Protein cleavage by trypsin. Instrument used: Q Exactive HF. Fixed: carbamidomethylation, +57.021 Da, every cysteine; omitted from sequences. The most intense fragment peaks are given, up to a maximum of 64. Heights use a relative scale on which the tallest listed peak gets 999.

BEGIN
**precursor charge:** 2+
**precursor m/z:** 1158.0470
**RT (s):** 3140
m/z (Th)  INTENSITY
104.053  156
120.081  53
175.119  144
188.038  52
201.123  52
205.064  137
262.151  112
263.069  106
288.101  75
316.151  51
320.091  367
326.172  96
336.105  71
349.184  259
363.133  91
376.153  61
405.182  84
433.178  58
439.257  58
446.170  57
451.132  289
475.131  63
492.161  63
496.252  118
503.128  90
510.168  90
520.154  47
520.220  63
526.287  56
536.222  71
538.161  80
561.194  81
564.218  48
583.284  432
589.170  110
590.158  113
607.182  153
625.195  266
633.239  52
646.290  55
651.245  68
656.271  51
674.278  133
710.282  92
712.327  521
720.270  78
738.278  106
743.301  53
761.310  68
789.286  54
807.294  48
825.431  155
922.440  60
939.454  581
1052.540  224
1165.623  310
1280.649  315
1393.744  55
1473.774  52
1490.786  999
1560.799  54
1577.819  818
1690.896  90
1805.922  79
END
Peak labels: y1 (175.119) | y2 (262.151) | y3 (349.184) | y4 (496.252) | y5 (583.284) | y6 (712.327) | y8 (939.454) | y9 (1052.540) | y10 (1165.623) | y11 (1280.649) | y12 (1393.744) | y13 (1490.786) | y14 (1577.819) | y15 (1690.896) | y16 (1805.922) | b4 (363.133) | b5 (510.168) | b6 (625.195) | b7 (738.278) | y14-NH3 (1560.799) | b3-H2O (288.101) | b5-CH4SO (446.170) | b5-H2O (492.161) | b6-CH4SO (561.194) | b6-H2O (607.182) | b7-CH4SO (674.278) | b7-H2O (720.270) | b8-CH4SO (761.310) | a7 (710.282) | internal-IS (201.123) | internal-GM[Oxidation] (205.064) | internal-M[Oxidation]D (263.069) | internal-DIS (316.151) | internal-GM[Oxidation]D (320.091) | internal-PID (326.172) | internal-MGM[Oxidation] (336.105) | internal-M[Oxidation]DI (376.153) | internal-GM[Oxidation]DI (433.178) | internal-PIDL (439.257) | internal-MGM[Oxidation]D (451.132) | imm M (104.053) | imm F (120.081)
Best candidate: SSMGM[Oxidation]DISPIDLINIESFSSR
Estimated probability: 99%
Modified residues: oxidation on M5
Molecular formula: C97H159N25O36S2
Mass error: -1.1 ppm
Explained intensity: 84%
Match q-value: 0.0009
Observed mass: 2314.079 Da